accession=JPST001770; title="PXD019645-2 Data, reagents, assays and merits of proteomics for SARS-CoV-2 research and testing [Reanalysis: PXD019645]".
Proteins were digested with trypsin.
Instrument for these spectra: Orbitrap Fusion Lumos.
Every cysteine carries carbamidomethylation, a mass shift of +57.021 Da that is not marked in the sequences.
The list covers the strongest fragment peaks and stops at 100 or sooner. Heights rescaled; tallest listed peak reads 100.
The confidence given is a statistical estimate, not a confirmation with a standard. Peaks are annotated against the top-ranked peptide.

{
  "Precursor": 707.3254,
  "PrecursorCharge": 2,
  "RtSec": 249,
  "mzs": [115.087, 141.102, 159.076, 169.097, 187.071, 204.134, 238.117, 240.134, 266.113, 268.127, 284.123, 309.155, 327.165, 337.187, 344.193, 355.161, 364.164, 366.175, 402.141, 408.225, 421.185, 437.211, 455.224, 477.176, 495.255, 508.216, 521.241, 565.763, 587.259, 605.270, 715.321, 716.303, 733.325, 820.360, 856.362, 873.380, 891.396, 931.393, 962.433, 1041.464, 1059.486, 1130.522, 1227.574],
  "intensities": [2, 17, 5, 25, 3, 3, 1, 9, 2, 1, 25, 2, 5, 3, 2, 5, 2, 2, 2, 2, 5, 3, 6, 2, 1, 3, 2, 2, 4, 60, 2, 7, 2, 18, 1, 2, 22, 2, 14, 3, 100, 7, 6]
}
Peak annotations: y2+ +GK (204.134); y3+ +C (364.164); y4+ +G (421.185); y5+ +S (508.216); y6+ +P (605.270); y7+ +Q (733.325); y8+ +S (820.360); y9+ +A (891.396); y10+ +A (962.433); y11+ +P (1059.486); y12+ +A (1130.522); y12++ (565.763); y13+ +P (1227.574); b2+ +DA (187.071); b3+ +P (284.123); b4+ +A (355.161); y6-H2O+ (587.259); y7-H2O+ (715.321); y7-NH3+ (716.303); y9-H2O+ (873.380); y11-H2O++ (521.241); b3-H2O+ (266.113); a2+ (159.076); a4+ (327.165); internal AP-CO (141.102); internal AP (169.097); internal APA (240.134); internal APAP (337.187); internal PSGC (402.141); internal PAPAA (408.225); internal PAASQ (455.224); internal PAPAAS (495.255)
Shortlist: {"DAPAPAASQPSGCGK": "confident, 99%"}
Theoretical neutral mass: 1412.6354 Da | Error: +0.6 ppm | Intensity explained: 95% | Bonds covered: 12 of 14 | Observed mass: 1412.636 Da